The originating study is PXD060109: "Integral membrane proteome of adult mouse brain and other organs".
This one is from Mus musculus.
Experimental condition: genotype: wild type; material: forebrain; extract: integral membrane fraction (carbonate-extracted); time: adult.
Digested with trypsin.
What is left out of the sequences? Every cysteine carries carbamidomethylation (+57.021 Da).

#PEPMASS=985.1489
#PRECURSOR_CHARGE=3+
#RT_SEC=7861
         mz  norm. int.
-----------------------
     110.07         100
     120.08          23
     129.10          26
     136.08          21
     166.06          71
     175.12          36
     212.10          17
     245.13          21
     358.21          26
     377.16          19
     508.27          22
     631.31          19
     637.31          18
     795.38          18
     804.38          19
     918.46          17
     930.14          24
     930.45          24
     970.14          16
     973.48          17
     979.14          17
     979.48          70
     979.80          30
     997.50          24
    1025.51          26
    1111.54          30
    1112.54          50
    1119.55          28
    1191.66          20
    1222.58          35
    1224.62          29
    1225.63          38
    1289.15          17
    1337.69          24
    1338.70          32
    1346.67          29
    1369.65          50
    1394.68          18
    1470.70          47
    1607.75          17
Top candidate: [Formyl]-HPNGTQETILLNHTFNETQIEWFR
Estimated probability: 0.40
Next best: -
Measured neutral mass: 2952.425 Da
Assigned peaks:
110.07  imm(H)
120.08  imm(F)
166.06  b1
175.12  y1
212.10  internal PN
377.16  b3
508.27  y3
637.31  y4
795.38  y12-H2O²⁺
804.38  y12²⁺
979.14  prec-H2O³⁺
979.48  prec-NH3³⁺
1119.55  b10
1222.58  y9
1289.15  y21²⁺
1346.67  b12
1369.65  y10
1394.68  y23²⁺
1470.70  y11
1607.75  y12